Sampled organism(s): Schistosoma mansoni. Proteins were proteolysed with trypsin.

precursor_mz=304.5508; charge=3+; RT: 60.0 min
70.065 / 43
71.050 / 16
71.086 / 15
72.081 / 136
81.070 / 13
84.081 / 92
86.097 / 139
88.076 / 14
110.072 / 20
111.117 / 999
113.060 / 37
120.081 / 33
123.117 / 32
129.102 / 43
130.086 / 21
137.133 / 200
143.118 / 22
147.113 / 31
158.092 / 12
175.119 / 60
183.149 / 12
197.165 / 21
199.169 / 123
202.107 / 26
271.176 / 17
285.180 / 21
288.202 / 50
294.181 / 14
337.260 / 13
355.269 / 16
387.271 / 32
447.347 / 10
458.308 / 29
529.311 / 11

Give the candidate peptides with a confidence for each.
KLLVAVLR
Match confidence: 99%

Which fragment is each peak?
72.081 (V immonium); 84.081 (K-NH3 immonium); 86.097 (L/I immonium); 158.092 (y1-NH3); 175.119 (y1); 271.176 (y2-NH3); 288.202 (y2); 337.260 (b3-H2O); 355.269 (b3); 387.271 (y3); 458.308 (y4)

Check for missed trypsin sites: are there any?
Number missed: 1, directly after K1.

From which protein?
Annexin B22 (Smp_074150, C4QH88), residues 276 to 283 (other genes whose proteins hold it: 1).

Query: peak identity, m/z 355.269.
The signal at m/z 355.269 is annotated b3: the first 3 residues (KLL), charge 1+.

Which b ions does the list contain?
b3.